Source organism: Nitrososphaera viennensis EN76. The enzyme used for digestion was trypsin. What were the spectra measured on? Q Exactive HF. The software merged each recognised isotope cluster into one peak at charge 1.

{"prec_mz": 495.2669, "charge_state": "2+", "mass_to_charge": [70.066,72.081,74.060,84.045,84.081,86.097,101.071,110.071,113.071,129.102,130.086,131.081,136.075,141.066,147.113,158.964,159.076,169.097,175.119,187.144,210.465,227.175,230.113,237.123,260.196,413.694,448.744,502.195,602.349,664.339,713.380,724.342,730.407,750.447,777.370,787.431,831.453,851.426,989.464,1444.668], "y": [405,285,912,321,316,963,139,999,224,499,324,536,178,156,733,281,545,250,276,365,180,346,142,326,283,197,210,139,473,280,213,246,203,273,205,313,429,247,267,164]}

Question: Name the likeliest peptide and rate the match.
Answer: GTTQNDILK
Assignment confidence: very strong
Runners-up: -

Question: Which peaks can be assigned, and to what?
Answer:
74.060 imm. T
84.045 imm. Q-NH3
84.081 imm. K-NH3
86.097 imm. L/I
101.071 imm. Q
129.102 y1-H2O
130.086 y1-NH3
131.081 a2
141.066 b2-H2O
147.113 y1
159.076 b2
260.196 y2
602.349 y5
713.380 y6-NH3
730.407 y6
831.453 y7

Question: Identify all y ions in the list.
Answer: y1, y2, y5, y6 and y7.

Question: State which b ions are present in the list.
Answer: b2.

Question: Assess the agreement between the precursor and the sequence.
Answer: Expected m/z 495.2667; deviation +0.3 ppm.